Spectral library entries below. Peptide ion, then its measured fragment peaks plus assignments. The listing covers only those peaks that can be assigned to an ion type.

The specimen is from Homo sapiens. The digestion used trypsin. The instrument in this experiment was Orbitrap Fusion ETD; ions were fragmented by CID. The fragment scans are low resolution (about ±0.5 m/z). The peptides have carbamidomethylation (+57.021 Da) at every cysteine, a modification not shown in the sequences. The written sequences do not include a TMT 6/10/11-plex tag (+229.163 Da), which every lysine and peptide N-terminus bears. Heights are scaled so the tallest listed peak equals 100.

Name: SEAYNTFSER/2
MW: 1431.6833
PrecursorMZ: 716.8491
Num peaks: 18
446.3 22 b2
517.3 17 b3
518.3 7 b3 M+1
538.3 8 y4
708.0 100 precursor-H2O^2+
867.4 7 a6
895.5 9 b6
916.3 24 y7
987.4 64 y8
988.5 14 y8 M+1
1024.4 15 b7-H2O
1042.5 21 b7
1116.5 21 y9
1117.6 11 y9 M+1
1129.5 16 b8
1241.5 16 b9-NH3
1258.6 25 b9
1259.5 7 b9 M+1
Estimated probability: 99%